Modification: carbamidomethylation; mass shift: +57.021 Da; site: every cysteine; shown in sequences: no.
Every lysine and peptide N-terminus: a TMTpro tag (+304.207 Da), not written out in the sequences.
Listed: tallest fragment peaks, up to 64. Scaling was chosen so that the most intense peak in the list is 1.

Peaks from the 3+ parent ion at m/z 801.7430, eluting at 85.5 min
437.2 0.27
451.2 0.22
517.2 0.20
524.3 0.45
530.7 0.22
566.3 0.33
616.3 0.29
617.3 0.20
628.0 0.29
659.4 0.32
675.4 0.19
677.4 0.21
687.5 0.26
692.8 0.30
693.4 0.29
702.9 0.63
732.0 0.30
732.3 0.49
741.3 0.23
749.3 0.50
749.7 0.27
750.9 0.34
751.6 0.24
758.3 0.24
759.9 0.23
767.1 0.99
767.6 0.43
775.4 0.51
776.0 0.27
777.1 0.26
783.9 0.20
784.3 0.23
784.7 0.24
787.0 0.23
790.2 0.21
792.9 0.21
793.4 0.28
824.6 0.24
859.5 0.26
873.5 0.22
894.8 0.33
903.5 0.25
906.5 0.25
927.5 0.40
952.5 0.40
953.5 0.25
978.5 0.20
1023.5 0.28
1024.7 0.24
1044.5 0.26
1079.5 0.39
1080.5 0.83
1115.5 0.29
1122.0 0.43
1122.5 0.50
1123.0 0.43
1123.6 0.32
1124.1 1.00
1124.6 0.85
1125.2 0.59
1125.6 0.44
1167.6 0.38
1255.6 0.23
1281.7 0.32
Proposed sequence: GWSSAIATACAAGAHAVAEAAR
Posterior probability: 99%
Elemental formula: C96[13C]7H164N30[15N]2O32S; Theoretical neutral mass: 2402.2086 Da; Precursor mass error: -0.6 ppm; Backbone bonds with an ion: 11 of 21; Organism: Streptomyces formicae; Observed mass: 2402.207 Da; Order not fixed by the main ion series: G1-A5, A7-A9, C10-A11, G13-A14, A18-A20
Peak identities: 517.2 y5; 616.3 y6; 628.0 y13^2; 687.5 y7; 749.3 y16^2; 793.4 b5; 824.6 y8; 894.8 b16^2; 906.5 b6; 952.5 y10; 953.5 y10 M+1; 1023.5 y11; 1079.5 b20^2; 1115.5 b21^2

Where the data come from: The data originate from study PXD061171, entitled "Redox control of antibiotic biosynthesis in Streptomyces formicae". The sample under study is from Streptomyces formicae. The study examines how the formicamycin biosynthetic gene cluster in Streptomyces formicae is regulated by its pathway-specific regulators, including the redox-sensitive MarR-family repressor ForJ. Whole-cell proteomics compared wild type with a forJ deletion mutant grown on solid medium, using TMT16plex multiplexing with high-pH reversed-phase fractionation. Experimental condition: material: whole-cell biomass; medium: SFM agar; time: 5 days growth. Protein digestion was performed with trypsin. Setup: Orbitrap Eclipse, CID. Fragment m/z values are accurate only to about 0.5.